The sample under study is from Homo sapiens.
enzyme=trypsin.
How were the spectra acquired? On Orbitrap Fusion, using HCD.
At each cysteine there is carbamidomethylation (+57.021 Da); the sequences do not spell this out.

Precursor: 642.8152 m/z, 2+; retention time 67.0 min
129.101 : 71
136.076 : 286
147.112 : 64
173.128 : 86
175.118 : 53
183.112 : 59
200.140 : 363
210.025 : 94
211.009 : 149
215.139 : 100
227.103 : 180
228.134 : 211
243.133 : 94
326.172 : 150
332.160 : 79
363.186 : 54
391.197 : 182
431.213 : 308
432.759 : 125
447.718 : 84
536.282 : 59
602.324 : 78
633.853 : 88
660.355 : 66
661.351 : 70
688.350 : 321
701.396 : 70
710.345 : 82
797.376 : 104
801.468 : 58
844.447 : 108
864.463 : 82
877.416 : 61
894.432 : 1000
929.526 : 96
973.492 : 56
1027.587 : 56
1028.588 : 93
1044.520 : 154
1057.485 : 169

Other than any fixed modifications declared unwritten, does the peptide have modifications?
No, there is none to report.

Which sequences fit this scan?
NLYPSSSPYTR, secure, 99%

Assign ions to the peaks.
* 175.118 = y1
* 536.282 = y4
* 710.345 = y6
* 797.376 = y7
* 894.432 = y8
* 447.718 = y8(2+)
* 1057.485 = y9
* 228.134 = b2
* 391.197 = b3
* 200.140 = a2
* 136.076 = imm(Y)

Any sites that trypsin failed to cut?
No missed cleavages.

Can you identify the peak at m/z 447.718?
m/z 447.718 is labelled y8(2+), which refers to the last 8 residues (PSSSPYTR), charge 2+.

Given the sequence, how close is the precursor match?
By calculation the m/z is 642.8146, which means an error of +1.0 ppm.

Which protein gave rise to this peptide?
Protein SGT1 homolog (SUGT1, Q9Y2Z0), residues 275 to 285.